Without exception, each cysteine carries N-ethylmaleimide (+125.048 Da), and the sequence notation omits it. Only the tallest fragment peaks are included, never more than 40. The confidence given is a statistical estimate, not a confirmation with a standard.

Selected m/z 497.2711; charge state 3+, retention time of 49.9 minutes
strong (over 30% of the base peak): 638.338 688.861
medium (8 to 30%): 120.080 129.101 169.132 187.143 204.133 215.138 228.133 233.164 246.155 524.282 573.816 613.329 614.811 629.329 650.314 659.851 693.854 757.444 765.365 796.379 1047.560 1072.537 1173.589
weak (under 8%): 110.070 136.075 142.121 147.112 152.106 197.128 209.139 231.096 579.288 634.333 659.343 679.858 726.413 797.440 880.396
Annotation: 147.11 (y(1) +K); 204.13 (y(2) +G); 650.31 (y(6)); 1047.56 (y(9) +QLR); 524.28 (y(9)²⁺); 573.82 (y(10)²⁺ +V); 638.34 (y(11)²⁺ +E); 688.86 (y(12)²⁺ +T); 215.14 (b(2) +LT); 129.10 (y(1)-H2O); 629.33 (y(11)-H2O²⁺); 679.86 (y(12)-H2O²⁺); 197.13 (b(2)-H2O); 187.14 (a(2)); 228.13 (internal VQ); 231.10 (internal TE); 120.08 (Imm-F)
Proposed peptides:
1) LTEVQLRPSFDGK, 0.99
Mods: none
Molecular formula: C66H108N18O21
Calculated monoisotopic mass: 1488.7936 Da
Matched intensity: 64%
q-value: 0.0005
Residues whose order the peaks leave open: Q5-R7, P8-D11

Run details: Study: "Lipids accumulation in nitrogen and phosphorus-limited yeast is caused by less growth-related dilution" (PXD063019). Species listed for the study: Yarrowia lipolytica and Rhodotorula toruloides. Conditions of this sample: strain: IFO0880; material: cells; method: label-free data-dependent acquisition, Orbitrap Fusion Lumos. Digest: trypsin. These are HCD spectra.